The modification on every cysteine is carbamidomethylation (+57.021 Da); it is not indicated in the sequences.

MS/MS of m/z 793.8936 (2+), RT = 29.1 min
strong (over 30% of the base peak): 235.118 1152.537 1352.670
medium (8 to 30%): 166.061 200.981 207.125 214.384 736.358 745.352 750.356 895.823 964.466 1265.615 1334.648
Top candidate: PHSISTLQSSSTEGR [fairly confident, 90%]
Formula: C64H107N21O26
Theoretical neutral mass: 1585.7696 Da
Explained intensity: 78%
Bonds covered: 5 of 14
Precursor neutral mass: 1585.773 Da
Termini: one end was not made by the enzyme
Annotated peaks:
b2: 235.118
y13: 1352.670
y11: 1152.537
y12: 1265.615
y14++: 745.352
y14-H2O++: 736.358
y9: 964.466
y13-H2O: 1334.648
a2: 207.125

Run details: Digestion was done with trypsin. Fragmentation: HCD; instrument: Q Exactive.